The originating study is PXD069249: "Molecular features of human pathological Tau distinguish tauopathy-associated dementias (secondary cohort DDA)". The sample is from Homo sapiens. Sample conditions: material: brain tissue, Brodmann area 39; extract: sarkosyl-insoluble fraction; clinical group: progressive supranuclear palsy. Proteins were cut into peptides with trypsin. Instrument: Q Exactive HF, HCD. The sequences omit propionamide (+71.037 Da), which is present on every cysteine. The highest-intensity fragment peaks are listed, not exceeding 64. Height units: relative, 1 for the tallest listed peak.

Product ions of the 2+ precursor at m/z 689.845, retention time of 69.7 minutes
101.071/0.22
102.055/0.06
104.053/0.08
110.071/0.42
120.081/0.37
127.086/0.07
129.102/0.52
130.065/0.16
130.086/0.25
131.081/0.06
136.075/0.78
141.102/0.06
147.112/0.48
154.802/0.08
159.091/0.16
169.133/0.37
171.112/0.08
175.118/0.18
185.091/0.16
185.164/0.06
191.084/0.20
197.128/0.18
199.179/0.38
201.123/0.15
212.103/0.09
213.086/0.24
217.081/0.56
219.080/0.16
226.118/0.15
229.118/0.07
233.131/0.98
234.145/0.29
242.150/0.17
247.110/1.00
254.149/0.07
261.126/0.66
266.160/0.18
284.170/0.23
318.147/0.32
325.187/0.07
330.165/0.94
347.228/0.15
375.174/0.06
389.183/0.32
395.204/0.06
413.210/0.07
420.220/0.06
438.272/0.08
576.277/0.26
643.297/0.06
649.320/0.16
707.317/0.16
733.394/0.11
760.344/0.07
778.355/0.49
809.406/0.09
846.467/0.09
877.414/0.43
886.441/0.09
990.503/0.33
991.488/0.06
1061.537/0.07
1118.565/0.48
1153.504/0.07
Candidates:
1) M(ox)LGALVAMYEHK 0.99
Modified residues: oxidation on M1 | Elemental formula: C61H99N15O17S2 | Theoretical neutral mass: 1377.6785 Da | Protein match: Glucose-6-phosphate isomerase (GPI, P06744) | Protein's organism: Homo sapiens
Interpreted peaks: 147.112 y1, 284.170 y2, 413.210 y3, 576.277 y4, 707.317 y5, 778.355 y6, 877.414 y7, 990.503 y8, 1061.537 y9, 1118.565 y10, 261.126 b2, 318.147 b3, 389.183 b4, 129.102 y1-H2O, 130.086 y1-NH3, 266.160 y2-H2O, 395.204 y3-H2O, 760.344 y6-H2O, 197.128 b2-CH4SO, 254.149 b3-CH4SO, 325.187 b4-CH4SO, 438.272 b5-CH4SO, 233.131 a2, 171.112 internal LG, 242.150 internal LGA, 102.055 immonium E, 104.053 immonium M, 110.071 immonium H, 136.075 immonium Y